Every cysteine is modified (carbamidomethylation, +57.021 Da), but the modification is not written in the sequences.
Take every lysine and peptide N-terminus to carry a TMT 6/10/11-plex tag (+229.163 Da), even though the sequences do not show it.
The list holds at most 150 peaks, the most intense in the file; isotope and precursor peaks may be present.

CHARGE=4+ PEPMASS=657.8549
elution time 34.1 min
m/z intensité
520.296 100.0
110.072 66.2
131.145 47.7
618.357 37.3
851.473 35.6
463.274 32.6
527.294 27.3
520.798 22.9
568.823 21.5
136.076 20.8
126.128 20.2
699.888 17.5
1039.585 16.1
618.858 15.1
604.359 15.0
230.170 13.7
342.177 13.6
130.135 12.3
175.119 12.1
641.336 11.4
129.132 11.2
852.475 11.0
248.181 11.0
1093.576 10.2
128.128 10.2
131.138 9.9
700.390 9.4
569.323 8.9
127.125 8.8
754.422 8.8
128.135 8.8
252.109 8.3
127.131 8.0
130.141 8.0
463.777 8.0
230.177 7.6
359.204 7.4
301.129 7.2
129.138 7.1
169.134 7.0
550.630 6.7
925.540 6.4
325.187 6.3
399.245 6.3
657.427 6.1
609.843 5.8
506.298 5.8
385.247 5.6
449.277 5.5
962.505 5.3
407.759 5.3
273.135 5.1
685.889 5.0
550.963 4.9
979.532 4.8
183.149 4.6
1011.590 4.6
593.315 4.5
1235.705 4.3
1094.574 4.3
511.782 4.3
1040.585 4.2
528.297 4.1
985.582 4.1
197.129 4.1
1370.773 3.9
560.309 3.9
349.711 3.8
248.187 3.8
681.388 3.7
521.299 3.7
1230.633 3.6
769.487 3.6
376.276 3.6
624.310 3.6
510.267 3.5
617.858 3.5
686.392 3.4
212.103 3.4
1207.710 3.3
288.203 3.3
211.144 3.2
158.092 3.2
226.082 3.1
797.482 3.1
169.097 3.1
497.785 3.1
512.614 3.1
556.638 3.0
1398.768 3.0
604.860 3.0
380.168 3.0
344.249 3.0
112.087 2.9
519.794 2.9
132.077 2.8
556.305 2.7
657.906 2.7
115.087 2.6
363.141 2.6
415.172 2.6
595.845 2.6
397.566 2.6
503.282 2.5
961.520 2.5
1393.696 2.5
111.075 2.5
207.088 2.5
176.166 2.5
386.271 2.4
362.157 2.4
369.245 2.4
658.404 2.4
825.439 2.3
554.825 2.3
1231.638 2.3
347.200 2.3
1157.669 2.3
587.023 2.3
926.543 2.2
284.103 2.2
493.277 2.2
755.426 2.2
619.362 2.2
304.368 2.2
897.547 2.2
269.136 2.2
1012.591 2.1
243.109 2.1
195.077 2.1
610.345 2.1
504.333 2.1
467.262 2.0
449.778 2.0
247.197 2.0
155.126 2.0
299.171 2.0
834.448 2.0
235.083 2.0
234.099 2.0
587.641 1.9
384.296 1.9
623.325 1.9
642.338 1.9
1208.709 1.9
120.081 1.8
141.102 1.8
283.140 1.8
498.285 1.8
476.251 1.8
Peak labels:
175.119  y1 +R
359.204  y3 +PS
527.294  y5 +PA
641.336  y6 +N
754.422  y7 +L
851.473  y8 +P
979.532  y9 +Q
1093.576  y10 +N
1230.633  y11 +H
1393.696  y12 +Y
386.271  b1 +R
349.711  b5 2+
797.482  b6 +V
399.245  b6 2+
925.540  b7 +Q
463.274  b7 2+
1039.585  b8 +N
520.296  b8 2+
568.823  b9 2+ +P
1235.705  b10 +V
618.357  b10 2+
1398.768  b11 +Y
699.888  b11 2+
512.614  b12 3+ +H
825.439  b13 2+ +N
550.630  b13 3+
593.315  b14 3+ +Q
158.092  y1-NH3
342.177  y3-NH3
510.267  y5-NH3
623.325  y6-H2O
624.310  y6-NH3
834.448  y8-NH3
961.520  y9-H2O
962.505  y9-NH3
681.388  b5-NH3
511.782  b8-NH3 2+
560.309  b9-NH3 2+
609.843  b10-NH3 2+
769.487  a6
897.547  a7
1011.590  a8
1207.710  a10
1370.773  a11
141.102  int(PA-CO)
169.097  int(PA)
169.134  int(PV-CO)
183.149  int(PL-CO)
197.129  int(PV)
211.144  int(PL)
212.103  int(NP)
243.109  int(QN)
252.109  int(HN)
273.135  int(YH-CO)
283.140  int(NPA)
301.129  int(YH)
325.187  int(PLN)
380.168  int(HNQ)
415.172  int(YHN)
493.277  int(PLNPA)
110.072  imm H
112.087  imm R-NH3
136.076  imm Y
230.170  cleaved tag
126.128  reporter
127.125  reporter
127.131  reporter
128.128  reporter
128.135  reporter
129.132  reporter
129.138  reporter
130.135  reporter
130.141  reporter
131.138  reporter
131.145  reporter
111.075  imm H isotope
463.777  b7 2+ isotope
520.798  b8 2+ isotope
521.299  b8 2+ 2nd isotope
528.297  y5 isotope
550.963  b13 3+ isotope
569.323  b9 2+ isotope
610.345  b10-NH3 2+ isotope
618.858  b10 2+ isotope
619.362  b10 2+ 2nd isotope
642.338  y6 isotope
700.390  b11 2+ isotope
755.426  y7 isotope
852.475  y8 isotope
926.543  b7 isotope
1012.591  a8 isotope
1040.585  b8 isotope
1094.574  y10 isotope
1208.709  a10 isotope
1231.638  y11 isotope
Peptide candidates: {"RPAGSVQNPVYHNQPLNPAPSR": "secure, 99%"}
Mods: only the fixed ones
Chemical formula: C112[13C]4H183N36[15N]O33
Calculated mass: 2627.3884 Da
Error: +0.8 ppm
Intensity explained: 83%
Bond coverage: 16 of 21
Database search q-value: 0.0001

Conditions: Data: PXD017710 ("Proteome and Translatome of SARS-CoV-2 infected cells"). In terms of species, the sample is from Homo sapiens. Experimental condition: run type: fraction series; material: cells; fraction: 8. Digest: trypsin. Data were collected with HCD fragmentation on Q Exactive HF.